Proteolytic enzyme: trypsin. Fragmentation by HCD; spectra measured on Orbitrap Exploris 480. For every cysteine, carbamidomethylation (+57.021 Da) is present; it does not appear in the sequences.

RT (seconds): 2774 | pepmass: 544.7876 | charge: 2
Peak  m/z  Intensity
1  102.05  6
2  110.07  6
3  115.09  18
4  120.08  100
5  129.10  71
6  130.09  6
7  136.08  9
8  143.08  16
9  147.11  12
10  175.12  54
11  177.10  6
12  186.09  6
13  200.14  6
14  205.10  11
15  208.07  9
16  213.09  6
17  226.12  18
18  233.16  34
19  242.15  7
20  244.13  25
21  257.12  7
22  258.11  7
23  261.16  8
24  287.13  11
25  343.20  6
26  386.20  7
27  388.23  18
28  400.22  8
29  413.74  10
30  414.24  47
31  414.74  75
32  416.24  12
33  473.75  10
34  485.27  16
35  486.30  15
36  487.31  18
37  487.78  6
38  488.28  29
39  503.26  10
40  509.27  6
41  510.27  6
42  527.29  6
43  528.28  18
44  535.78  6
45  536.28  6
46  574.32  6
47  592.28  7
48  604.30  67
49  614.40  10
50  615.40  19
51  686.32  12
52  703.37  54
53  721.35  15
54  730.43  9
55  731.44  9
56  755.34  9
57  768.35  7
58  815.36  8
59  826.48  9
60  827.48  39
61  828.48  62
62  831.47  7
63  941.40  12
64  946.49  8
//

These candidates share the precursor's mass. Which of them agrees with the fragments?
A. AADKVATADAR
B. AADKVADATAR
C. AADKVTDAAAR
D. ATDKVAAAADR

AADKVTDAAAR, listed as C. In terms of matched b and y ions, the counts are 12 for A, 12 for B, 14 for C and 4 for D.

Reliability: 99%
Fragment annotation: 115.09 (a(2)), 143.08 (b(2)), 175.12 (y(1)), 258.11 (b(3)), 343.20 (internal-DKV), 386.20 (b(4)), 388.23 (y(4)), 416.24 (y(8)^2+), 473.75 (y(9)^2+), 485.27 (b(5)), 503.26 (y(5)), 509.27 (y(10)^2+), 535.78 (prec-H2O^2+), 536.28 (prec-NH3^2+), 604.30 (y(6)), 703.37 (y(7)), 831.47 (y(8)), 946.49 (y(9))